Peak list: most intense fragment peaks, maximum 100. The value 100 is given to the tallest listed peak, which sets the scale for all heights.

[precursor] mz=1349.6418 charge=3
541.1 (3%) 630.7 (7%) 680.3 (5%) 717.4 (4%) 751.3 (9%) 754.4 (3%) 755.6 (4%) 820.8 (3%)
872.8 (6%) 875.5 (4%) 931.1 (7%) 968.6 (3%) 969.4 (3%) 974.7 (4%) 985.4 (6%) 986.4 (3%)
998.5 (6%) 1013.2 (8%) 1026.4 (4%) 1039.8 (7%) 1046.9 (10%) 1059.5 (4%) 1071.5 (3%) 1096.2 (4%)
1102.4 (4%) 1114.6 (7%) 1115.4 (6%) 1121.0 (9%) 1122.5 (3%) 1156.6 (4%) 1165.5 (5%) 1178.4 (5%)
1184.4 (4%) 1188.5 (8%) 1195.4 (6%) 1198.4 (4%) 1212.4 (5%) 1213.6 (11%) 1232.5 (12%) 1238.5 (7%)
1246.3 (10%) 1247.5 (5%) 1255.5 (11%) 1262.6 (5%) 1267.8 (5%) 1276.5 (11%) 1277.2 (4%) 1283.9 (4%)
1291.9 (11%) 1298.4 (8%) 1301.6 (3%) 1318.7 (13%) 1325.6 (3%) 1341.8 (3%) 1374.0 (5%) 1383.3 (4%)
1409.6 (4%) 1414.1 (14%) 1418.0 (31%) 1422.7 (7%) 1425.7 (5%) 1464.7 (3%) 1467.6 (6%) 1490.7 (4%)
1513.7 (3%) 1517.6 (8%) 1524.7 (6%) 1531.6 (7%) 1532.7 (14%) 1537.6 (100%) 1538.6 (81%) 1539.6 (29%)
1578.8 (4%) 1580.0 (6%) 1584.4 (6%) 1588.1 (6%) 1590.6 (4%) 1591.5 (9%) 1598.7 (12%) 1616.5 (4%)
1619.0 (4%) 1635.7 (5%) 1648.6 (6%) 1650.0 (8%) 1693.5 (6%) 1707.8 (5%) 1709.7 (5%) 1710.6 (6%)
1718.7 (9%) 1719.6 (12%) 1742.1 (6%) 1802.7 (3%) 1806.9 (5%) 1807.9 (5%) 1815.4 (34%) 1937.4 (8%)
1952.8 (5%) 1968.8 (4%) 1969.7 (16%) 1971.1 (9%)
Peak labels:
680.3  y6
751.3  y7 +A
1114.6  y10 +TYV
1213.6  y11 +V
1537.6  y14 +PVQ
1707.8  y16 +GI
1121.0  y21++
1246.3  y23++ +YS
1709.7  y32++
1815.4  y34++ +PN
985.4  b9
1212.4  b11 +QV
1719.6  b16
1969.7  b18 +SY
1937.4  b37++
1952.8  b18-NH3
1255.5  b24++ or a12
1418.0  y27++ or b27++
986.4  b9 isotope
1115.4  y10 isotope
1538.6  y14 isotope
Assignment: NFGVPNNEIQVAQ[Deamidated]GSYSYTGPDGIPVQVTYVADEGGFR
Posterior probability: 0.40

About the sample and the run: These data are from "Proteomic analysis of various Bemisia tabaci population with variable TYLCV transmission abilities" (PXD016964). The biological material was derived from Bemisia tabaci. Sample conditions: material: whole adult insects; medium: cotton seedlings. The protease here was trypsin. The experiment used LTQ Orbitrap Velos as its mass spectrometer. Fragment masses are of low resolution, good to about 0.5 m/z.